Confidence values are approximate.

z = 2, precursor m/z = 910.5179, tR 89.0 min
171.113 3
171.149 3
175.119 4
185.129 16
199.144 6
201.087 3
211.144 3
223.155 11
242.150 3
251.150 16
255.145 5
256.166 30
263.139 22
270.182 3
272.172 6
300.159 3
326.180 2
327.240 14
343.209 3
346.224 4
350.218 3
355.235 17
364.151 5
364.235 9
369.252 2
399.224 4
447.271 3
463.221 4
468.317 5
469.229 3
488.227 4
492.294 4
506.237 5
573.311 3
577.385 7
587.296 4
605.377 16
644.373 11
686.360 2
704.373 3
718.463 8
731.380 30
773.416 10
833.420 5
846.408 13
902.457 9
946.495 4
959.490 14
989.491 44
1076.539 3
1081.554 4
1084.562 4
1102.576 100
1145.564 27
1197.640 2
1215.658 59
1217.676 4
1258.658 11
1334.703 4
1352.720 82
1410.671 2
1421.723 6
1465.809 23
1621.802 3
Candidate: LAAVIHIISEETSLAPR [99%]
Monoisotopic mass: 1819.0203 Da
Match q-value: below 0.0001
Source protein: Radial spoke head protein 9 homolog (g.28612, A0A1B6FI50)
Neutral mass: 1819.021 Da
Order not shown by the fragments: L1-A2, T12-L14
Matched peaks: 171.11: AV internal, 175.12: y1+, 185.13: b2+, 223.16: IH-CO internal, 242.15: AAV internal, 251.15: IH internal, 255.15: y2-NH3+, 256.17: b3+, 272.17: y2+, 326.18: y3-NH3+, 327.24: a4+, 343.21: y3+, 350.22: VIH internal, 355.24: b4+, 364.24: IHI internal, 468.32: b5+, 577.39: a6+, 605.38: b6+, 644.37: y6+, 718.46: b7+, 773.42: y7+, 902.46: y8+, 989.49: y9+, 1084.56: y10-H2O+, 1102.58: y10+, 1197.64: y11-H2O+, 1215.66: y11+, 1334.70: y12-H2O+, 1352.72: y12+, 1465.81: y13+
Likely also present: VVAEYIWIDGTGQNVR/2 at m/z 910.47, with 199.14: b2+, 270.18: b3+, 399.22: b4+, 573.31: y5+, 731.38: y7+, 846.41: y8+, 959.49: y9+, 1145.56: y10+, 1258.66: y11+, 1421.72: y12+, 1621.80: y14+

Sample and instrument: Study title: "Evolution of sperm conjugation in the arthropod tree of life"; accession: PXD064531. The sample: organism: Cuerna striata; material: spermatostyles (pooled from several males); extract: SDS-PAGE gel slice, in-gel tryptic digest; fraction: gel slice 2. Protease: trypsin. The instrument in this experiment was Orbitrap Fusion Lumos.